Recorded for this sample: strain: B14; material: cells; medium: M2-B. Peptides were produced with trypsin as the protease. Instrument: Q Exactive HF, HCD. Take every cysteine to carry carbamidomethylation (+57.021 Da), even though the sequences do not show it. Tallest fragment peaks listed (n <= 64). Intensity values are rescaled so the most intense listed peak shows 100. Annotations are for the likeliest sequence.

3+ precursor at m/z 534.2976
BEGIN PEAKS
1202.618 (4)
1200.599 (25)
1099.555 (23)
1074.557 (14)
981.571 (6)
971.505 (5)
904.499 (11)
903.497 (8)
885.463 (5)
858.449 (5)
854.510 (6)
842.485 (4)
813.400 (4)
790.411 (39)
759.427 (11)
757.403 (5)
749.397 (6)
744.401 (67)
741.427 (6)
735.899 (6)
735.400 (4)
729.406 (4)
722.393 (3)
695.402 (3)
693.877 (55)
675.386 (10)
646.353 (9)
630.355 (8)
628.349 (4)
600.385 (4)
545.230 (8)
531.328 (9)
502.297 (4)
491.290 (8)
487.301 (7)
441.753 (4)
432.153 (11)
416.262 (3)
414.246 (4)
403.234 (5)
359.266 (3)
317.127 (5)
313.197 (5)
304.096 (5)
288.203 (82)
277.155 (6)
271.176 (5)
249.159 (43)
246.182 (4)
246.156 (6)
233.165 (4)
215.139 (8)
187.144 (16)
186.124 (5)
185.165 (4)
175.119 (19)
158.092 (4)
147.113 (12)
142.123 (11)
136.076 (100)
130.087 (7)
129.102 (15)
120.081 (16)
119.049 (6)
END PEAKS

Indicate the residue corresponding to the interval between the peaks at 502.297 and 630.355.
Gap of 128.058 observed, consistent with residue mass 128.059 for glutamine (Q).

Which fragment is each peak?
120.081 [imm. F]; 158.092 [y1-NH3]; 175.119 [y1]; 187.144 [a2]; 215.139 [b2]; 271.176 [y2-NH3]; 288.203 [y2]; 313.197 [int GVR]; 403.234 [y3]; 414.246 [int TGVR]; 502.297 [y4]; 630.355 [y5]; 693.877 [y12(2+)]; 735.400 [y13-H2O(2+)]; 735.899 [y13-H2O(2+) iso1]; 744.401 [y13(2+)]; 842.485 [b8]; 1074.557 [y9]

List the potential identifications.
ITGVRPAFEQVDLR
Conf.: 99%
Other possibilities: -

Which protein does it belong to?
UDP-glucose 4-epimerase (galE, D8DXV1), residues 49 to 62.

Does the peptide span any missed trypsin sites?
None.

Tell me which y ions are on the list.
y1, y2, y3, y4, y5, y9, y12 and y13.